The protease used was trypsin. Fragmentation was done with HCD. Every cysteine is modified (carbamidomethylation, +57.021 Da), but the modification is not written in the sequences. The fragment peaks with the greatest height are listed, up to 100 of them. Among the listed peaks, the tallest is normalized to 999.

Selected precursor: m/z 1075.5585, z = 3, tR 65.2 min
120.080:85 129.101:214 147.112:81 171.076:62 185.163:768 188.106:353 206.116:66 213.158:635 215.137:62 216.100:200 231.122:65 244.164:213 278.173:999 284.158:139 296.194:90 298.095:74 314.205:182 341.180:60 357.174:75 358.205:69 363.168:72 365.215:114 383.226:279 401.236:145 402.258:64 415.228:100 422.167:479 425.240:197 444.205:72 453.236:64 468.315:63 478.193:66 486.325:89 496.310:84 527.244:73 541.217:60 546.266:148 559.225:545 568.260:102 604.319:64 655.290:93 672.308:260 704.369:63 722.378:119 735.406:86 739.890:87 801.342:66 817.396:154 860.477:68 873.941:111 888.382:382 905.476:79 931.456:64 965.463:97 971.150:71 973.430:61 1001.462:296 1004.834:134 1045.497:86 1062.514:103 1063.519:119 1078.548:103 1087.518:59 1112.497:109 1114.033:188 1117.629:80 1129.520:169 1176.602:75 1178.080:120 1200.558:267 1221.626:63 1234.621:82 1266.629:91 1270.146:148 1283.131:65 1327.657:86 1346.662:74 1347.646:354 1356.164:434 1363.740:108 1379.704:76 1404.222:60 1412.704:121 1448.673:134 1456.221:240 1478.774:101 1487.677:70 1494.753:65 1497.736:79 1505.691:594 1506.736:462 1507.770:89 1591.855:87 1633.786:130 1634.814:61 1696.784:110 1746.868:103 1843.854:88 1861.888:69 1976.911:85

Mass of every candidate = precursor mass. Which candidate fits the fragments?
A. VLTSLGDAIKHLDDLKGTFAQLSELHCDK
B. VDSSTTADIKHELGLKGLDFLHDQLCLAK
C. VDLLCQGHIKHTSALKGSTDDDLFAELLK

A

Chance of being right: 0.99
Labelled peaks:
  120.080 immonium F
  129.101 y(1)-H2O
  147.112 y(1)
  185.163 a(2)
  213.158 b(2)
  215.137 internal-LT
  296.194 b(3)-H2O
  298.095 internal-HC
  314.205 b(3)
  357.174 internal-LGDA
  383.226 b(4)-H2O
  401.236 b(4)
  422.167 y(3)
  496.310 b(5)-H2O
  541.217 y(4)-H2O
  559.225 y(4)
  672.308 y(5)
  739.890 b(14) 2+
  801.342 y(6)
  817.396 y(14) 2+
  860.477 b(16) 2+
  873.941 y(15) 2+
  888.382 y(7)
  931.456 y(16) 2+
  971.150 y(26) 3+
  1001.462 y(8)
  1004.834 y(27) 3+
  1045.497 y(18) 2+
  1112.497 y(9)-NH3
  1114.033 y(19) 2+
  1117.629 b(11)-H2O
  1129.520 y(9)
  1178.080 y(20) 2+
  1200.558 y(10)
  1234.621 y(21) 2+
  1270.146 y(22) 2+
  1327.657 y(23) 2+
  1356.164 y(24) 2+
  1363.740 b(13)
  1412.704 y(25) 2+
  1448.673 y(12)
  1456.221 y(26) 2+
  1478.774 b(14)
  1487.677 y(13)-H2O
  1497.736 y(27)-H2O 2+
  1505.691 y(13)
  1506.736 y(27) 2+
  1591.855 b(15)
  1633.786 y(14)
  1746.868 y(15)
  1861.888 y(16)
  1976.911 y(17)